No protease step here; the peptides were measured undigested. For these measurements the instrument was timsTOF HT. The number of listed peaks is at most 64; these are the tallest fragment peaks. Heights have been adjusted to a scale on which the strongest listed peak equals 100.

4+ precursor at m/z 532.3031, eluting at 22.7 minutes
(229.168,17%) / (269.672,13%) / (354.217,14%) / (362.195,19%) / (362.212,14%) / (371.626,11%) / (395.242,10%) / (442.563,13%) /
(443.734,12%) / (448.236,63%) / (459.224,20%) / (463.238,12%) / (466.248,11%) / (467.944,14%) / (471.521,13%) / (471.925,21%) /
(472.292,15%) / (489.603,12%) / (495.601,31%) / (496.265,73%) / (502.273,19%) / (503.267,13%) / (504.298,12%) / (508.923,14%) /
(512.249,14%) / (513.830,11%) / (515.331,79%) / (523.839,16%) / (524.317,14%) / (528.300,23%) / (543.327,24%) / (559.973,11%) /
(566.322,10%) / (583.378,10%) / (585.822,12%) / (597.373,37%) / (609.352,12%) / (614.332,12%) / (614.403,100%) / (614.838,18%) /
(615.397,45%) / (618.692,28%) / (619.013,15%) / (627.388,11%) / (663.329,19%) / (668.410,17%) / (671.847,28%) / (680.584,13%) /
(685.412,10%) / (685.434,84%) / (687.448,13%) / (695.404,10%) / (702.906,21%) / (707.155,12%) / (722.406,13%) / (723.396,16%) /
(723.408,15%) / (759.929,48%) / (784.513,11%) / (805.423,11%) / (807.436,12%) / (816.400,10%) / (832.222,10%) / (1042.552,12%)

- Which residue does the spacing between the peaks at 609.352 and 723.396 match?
  The gap comes to 114.044. The residue that fits is asparagine (N), residue mass 114.043.

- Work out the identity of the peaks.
  515.33: y4; 614.40: y5 +V; 685.43: y6 +A; 784.51: y7 +V; 395.24: y11+++; 496.27: b4; 609.35: b5 +I; 723.40: b6 +N; 362.20: b6++; 443.73: b7++ +Y; 1042.55: b9 +GV; 585.82: b10++ +K; 614.33: b11++ +G; 671.85: b12++ +D; 448.24: b12+++; 597.37: y5-NH3; 668.41: y6-NH3; 463.24: b8-H2O++; 663.33: b12-NH3++; 614.84: b11++ M+1

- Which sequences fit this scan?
  - TRTHINYGVKGDVAVIRIN - 99%